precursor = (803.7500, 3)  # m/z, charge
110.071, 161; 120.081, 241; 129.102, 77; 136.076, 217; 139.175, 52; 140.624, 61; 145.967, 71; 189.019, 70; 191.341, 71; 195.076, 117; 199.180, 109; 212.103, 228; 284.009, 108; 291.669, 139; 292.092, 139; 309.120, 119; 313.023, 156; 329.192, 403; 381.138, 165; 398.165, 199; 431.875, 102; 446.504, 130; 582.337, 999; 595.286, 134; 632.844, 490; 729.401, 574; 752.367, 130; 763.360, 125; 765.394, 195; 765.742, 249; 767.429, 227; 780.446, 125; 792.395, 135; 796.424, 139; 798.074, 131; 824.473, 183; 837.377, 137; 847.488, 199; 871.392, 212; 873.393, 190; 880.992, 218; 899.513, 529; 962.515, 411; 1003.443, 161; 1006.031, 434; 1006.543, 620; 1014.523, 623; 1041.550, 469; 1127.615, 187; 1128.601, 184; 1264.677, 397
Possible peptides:
- NPDASYNLGVLHLDGIFPGVPGR selected as M+1 (probable)
Mods: none; Monoisotopic mass: 2407.2284 Da; From protein: Protein sel-1 homolog 3 (SEL1L3, Q68CR1); Order taken from the database: N1-P2, N7-L8, G9-L11, G15-I16, P18-V20, P21-R23
Assignments: 110.071: Imm-H; 120.081: Imm-F; 136.076: Imm-Y; 195.076: b2-17; 212.103: b2; 291.669: y6^2; 309.120: b3-18; 329.192: y3; 381.138: b4-17; 398.165: b4; 582.337: y6; 632.844: y12^2; 729.401: y7; 767.429: y15^2; 880.992: y17^2; 899.513: y9; 962.515: y18^2; 1006.031: y19^2; 1014.523: y10; 1041.550: y20^2; 1127.615: y11; 1264.677: y12

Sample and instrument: The specimen is from Homo sapiens. These are HCD spectra.